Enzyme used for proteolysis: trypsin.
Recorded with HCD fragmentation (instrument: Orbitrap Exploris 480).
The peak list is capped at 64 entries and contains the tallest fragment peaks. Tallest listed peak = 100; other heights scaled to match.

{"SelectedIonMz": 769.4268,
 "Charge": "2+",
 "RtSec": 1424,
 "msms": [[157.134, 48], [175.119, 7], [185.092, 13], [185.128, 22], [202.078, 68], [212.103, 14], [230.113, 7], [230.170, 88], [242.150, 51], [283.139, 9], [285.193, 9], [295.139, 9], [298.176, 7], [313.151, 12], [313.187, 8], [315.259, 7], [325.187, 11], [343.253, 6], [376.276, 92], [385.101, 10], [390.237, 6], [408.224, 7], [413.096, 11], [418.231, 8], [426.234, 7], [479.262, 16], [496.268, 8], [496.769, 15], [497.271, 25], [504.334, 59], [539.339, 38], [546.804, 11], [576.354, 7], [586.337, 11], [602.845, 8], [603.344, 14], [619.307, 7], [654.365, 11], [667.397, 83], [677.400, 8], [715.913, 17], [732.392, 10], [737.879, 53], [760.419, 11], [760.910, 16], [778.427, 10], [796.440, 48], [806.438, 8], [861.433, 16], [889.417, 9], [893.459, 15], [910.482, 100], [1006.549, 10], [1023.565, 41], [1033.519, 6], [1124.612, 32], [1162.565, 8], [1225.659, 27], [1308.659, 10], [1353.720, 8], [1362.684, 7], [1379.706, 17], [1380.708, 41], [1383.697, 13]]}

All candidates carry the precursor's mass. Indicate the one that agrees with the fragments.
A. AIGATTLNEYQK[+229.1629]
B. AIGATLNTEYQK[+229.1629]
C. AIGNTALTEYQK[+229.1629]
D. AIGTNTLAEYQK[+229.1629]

AIGATTLNEYQK[+229.1629], labeled A. The b and y ions that match come to 13 for A, 11 for B, 8 for C and 8 for D.

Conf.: secure
Peak labels:
- a2, 157.134
- b2, 185.128
- internal GAT-H2O, 212.103
- internal GAT, 230.113
- cleaved tag, 230.170
- b3, 242.150
- a4, 285.193
- b4, 313.187
- y1, 376.276
- b6-H2O, 497.271
- y2, 504.334
- y3, 667.397
- parent-H2O^2, 760.419
- parent-NH3^2, 760.910
- y4-H2O, 778.427
- y4, 796.440
- y5-NH3, 893.459
- y5, 910.482
- y6-NH3, 1006.549
- y6, 1023.565
- y7, 1124.612
- b11, 1162.565
- y8, 1225.659
- y10, 1353.720